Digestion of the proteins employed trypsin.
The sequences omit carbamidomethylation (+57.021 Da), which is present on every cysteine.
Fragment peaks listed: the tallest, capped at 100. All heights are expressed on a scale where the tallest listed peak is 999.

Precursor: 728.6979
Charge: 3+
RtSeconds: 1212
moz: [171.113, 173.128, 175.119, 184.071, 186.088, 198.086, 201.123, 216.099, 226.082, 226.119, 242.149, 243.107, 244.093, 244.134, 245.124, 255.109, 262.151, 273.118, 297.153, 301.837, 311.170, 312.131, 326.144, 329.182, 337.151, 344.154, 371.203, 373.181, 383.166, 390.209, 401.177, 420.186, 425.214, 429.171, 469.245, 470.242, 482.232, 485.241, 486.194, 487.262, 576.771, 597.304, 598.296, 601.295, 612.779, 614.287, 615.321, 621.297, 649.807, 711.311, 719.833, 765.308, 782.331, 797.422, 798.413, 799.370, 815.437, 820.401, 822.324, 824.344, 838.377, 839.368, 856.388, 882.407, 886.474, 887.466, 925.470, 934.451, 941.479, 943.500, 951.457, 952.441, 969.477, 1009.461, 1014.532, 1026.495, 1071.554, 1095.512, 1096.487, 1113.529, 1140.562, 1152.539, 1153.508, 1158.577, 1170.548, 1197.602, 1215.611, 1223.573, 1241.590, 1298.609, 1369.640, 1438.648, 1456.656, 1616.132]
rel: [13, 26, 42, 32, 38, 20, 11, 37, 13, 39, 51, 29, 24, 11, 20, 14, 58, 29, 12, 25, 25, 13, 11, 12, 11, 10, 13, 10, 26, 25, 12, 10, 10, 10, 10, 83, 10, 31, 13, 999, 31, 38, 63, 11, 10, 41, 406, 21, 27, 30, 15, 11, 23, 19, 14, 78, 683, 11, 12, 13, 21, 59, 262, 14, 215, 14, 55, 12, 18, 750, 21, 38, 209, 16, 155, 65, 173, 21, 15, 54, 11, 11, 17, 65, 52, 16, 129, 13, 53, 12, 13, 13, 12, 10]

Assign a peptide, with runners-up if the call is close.
KNQNENAGLGSGAGASLQPQSR, probability 0.99

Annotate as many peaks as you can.
int. GL 171.113 | int. SL-CO 173.128 | y1+ 175.119 | int. NA 186.088 | int. QS-H2O 198.086 | int. SL 201.123 | int. QS 216.099 | int. NE-H2O 226.082 | b2-NH3+ 226.119 | int. LQ 242.149 | int. NQ 243.107 | int. NE 244.093 | y4++ 244.134 | y2-NH3+ 245.124 | y2+ 262.151 | int. GSGA 273.118 | int. SLQ-H2O 311.170 | int. SLQ 329.182 | b3+ 371.203 | y3-NH3+ 373.181 | y3+ 390.209 | b8-NH3++ 420.186 | int. NENA 429.171 | b4+ 485.241 | int. NQNE 486.194 | y4+ 487.262 | b12-H2O++ 576.771 | y5-H2O+ 597.304 | y5-NH3+ 598.296 | b13-NH3++ 612.779 | b5+ 614.287 | y5+ 615.321 | b13++ 621.297 | b14++ 649.807 | b6-NH3+ 711.311 | b16-H2O++ 719.833 | y7-H2O+ 797.422 | y7-NH3+ 798.413 | b7+ 799.370 | y7+ 815.437 | b8-H2O+ 838.377 | b8-NH3+ 839.368 | b8+ 856.388 | y8+ 886.474 | a9+ 941.479 | y9+ 943.500 | b9-H2O+ 951.457 | b9-NH3+ 952.441 | b9+ 969.477 | b10-NH3+ 1009.461 | y10+ 1014.532 | b10+ 1026.495 | y11+ 1071.554 | b11-H2O+ 1095.512 | b11+ 1113.529 | b12-H2O+ 1152.539 | y12+ 1158.577 | b12+ 1170.548 | y13-H2O+ 1197.602 | y13+ 1215.611 | b13-H2O+ 1223.573 | b13+ 1241.590 | b14+ 1298.609 | b15+ 1369.640

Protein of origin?
PTM1 protein (SMACR_02244, A0A8S8ZGT0), residues 476 to 497.

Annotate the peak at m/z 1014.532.
m/z 1014.532 corresponds to y10+, i.e. the last 10 residues (AGASLQPQSR), charge 1+.